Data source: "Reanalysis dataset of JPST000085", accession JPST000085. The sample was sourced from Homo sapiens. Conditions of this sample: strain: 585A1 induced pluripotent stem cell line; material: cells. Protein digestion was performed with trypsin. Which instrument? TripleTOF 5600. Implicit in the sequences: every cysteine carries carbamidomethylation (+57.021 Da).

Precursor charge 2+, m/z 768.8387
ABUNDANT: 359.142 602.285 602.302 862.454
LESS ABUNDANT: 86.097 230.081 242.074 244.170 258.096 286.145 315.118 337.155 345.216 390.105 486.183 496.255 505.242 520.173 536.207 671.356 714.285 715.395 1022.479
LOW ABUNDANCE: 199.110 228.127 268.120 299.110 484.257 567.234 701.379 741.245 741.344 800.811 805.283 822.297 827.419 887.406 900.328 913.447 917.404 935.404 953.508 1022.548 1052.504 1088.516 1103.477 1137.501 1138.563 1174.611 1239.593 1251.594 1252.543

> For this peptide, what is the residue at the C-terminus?
That is lysine (K).

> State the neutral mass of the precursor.
It comes to 1535.663 Da, via (m/z − 1.00728) × 2.

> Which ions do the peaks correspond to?
L/I immonium (86.097), y2 (244.170), b3 (286.145), y3 (345.216), internal PCT (359.142), y4 (505.242), y5 (602.302), y6 (715.395), b7-NH3 (805.283), b7 (822.297), y7 (862.454), b8-H2O (917.404), b8 (935.404), y8 (1022.479), y9 (1137.501)

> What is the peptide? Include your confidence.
{"GDLNDCFIPCTPK": "99%"}

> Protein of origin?
C-1-tetrahydrofolate synthase, cytoplasmic (MTHFD1, P11586), residues 138 to 150.

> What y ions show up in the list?
y2, y3, y4, y5, y6, y7, y8 and y9.

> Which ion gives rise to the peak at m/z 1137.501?
The peak at m/z 1137.501 comes from y9, that is, the last 9 residues (DCFIPCTPK), charge 1+.